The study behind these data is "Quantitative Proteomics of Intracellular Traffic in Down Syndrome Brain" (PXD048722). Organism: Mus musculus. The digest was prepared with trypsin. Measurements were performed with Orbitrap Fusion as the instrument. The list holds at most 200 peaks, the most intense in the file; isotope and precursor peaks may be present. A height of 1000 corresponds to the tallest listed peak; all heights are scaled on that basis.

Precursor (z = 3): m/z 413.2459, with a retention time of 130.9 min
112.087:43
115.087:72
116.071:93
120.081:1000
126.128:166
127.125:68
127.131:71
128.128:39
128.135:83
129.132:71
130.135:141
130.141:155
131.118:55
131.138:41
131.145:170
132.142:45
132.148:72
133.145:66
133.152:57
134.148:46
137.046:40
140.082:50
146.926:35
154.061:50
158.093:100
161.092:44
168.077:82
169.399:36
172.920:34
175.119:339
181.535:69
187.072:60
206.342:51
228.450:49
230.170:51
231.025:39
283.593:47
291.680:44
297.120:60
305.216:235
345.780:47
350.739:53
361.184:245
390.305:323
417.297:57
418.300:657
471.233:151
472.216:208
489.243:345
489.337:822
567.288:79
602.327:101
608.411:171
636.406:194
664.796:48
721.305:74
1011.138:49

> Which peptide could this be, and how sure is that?
1. (tmtpro)-IAFLQGER	99%

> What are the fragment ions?
120.08 = F immonium, 489.34 = b2+, 418.30 = b1+, 489.24 = y4+, 175.12 = y1+, 390.31 = a1+, 361.18 = y3+, 305.22 = cleaved tag, 472.22 = y4-NH3+, 636.41 = b3+, 608.41 = a3+, 131.15 = reporter, 126.13 = reporter, 130.14 = reporter, 471.23 = y4-H2O+, 130.14 = reporter, 602.33 = y5+, 158.09 = y1-NH3+, 128.14 = reporter, 132.15 = reporter, 129.13 = reporter, 127.13 = reporter, 127.13 = reporter, 133.15 = reporter, 187.07 = internal GE, 133.15 = reporter, 134.15 = reporter, 132.14 = reporter, 112.09 = R-NH3 immonium, 131.14 = reporter, 128.13 = reporter

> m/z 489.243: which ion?
mz=489.243; ion=y4+; description=the last 4 residues (QGER), charge 1+

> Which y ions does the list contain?
y1, y3, y4 and y5.

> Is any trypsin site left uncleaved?
No missed cleavages.

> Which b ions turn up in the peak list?
b1, b2 and b3.